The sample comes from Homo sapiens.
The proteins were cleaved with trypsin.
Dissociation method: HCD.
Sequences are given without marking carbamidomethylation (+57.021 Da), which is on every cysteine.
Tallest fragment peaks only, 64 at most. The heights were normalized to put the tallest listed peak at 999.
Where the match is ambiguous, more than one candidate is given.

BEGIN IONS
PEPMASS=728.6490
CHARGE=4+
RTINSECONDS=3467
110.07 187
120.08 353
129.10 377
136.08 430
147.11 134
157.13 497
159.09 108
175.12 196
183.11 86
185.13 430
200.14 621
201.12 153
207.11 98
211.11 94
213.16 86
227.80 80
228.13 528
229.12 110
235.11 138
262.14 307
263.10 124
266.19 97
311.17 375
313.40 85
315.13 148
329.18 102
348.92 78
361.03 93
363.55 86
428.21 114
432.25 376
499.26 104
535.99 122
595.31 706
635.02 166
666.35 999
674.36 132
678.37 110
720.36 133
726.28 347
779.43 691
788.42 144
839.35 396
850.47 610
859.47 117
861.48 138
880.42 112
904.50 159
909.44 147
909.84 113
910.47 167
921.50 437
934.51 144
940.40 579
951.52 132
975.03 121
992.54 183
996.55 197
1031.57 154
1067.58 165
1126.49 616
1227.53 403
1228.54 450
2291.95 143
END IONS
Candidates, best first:
- [Acetyl]-DAGQISGLNVLRVINEPTAAALAYGLDK (good)
Theoretical neutral mass: 2910.5451 Da; Error: +7.5 ppm; Explained intensity: 40%; Backbone bonds with an ion: 10 of 27; Source protein: Stress-70 protein, mitochondrial (HSPA9, P38646); Protein's organism: Homo sapiens; Observed mass: 2910.567 Da
Fragment matches: y1 = 147.11, y2 = 262.14, y4 = 432.25, y5 = 595.31, y6 = 666.35, y7 = 779.43, y8 = 850.47, y9 = 921.50, y10 = 992.54, b16^2 = 861.48, b20^2 = 1031.57, y1-18 = 129.10, b9-18 = 880.42, b15-17^2 = 788.42, b18-18^2 = 951.52, QIS-18 internal = 311.17, QIS internal = 329.18, immonium Y = 136.08